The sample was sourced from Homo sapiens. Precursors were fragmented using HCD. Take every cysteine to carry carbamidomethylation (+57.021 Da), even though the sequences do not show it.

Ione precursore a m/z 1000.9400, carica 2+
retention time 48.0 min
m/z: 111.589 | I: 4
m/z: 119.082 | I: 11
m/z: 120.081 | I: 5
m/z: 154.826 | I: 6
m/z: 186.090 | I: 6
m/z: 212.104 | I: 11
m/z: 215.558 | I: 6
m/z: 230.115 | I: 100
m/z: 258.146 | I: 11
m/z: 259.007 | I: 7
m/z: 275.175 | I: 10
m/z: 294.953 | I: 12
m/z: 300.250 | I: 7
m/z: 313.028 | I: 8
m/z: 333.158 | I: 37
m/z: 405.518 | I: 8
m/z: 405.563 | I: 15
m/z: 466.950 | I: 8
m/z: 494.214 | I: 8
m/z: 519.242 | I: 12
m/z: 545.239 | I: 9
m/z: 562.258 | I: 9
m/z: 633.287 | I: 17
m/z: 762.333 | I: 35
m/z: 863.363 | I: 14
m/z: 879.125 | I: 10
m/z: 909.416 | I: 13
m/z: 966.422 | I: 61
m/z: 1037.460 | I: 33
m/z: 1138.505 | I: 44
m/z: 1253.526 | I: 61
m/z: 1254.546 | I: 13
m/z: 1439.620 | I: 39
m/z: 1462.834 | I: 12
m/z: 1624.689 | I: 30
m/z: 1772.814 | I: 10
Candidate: TQFGQWDTAGFENEDQK
Match probability: 0.99
Modifications: none
Formula: C87H121N23O32
Cleavages seen: 11 of 16
Protein: Lysine-rich nucleolar protein 1 (KNOP1, Q1ED39)
Organism: Homo sapiens
Measured neutral mass: 1999.865 Da
Order not shown by the fragments: T1-Q2, G4-Q5, G10-F11, E14-D15, Q16-K17
Assigned peaks: 230.115 = b2; 1253.526 = y11; 966.422 = y8; 1138.505 = y10; 1439.620 = y12; 333.158 = internal QFG; 762.333 = y6; 1037.460 = y9; 1624.689 = y14; 633.287 = y5; 863.363 = b7; 519.242 = y4; 212.104 = b2-H2O; 258.146 = y2-NH3; 275.175 = y2; 545.239 = b5-NH3; 562.258 = b5; 186.090 = internal GQ; 120.081 = immonium F